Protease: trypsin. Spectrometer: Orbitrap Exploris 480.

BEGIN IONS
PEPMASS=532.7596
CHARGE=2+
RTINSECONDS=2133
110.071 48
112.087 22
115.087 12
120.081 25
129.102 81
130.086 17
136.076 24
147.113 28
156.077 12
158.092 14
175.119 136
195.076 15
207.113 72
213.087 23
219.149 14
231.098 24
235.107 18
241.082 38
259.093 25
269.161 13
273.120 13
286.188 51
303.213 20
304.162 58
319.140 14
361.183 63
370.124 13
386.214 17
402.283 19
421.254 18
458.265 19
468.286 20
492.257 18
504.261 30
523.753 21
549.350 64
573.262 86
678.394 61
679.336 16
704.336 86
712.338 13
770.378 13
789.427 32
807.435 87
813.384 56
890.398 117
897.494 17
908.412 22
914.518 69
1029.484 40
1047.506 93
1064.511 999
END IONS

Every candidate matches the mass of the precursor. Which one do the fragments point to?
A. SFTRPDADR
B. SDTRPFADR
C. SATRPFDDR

A.

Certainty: 95%
Peak labels:
175.119	y1
361.183	y3
573.262	y5
235.107	b2
492.257	b4
704.336	b6
890.398	b8
158.092	y1-NH3
273.120	y2-NH3
712.338	y6-NH3
813.384	y7-NH3
207.113	a2
523.753	parent-H2O++
1064.511	parent
112.087	immonium R-NH3
120.081	immonium F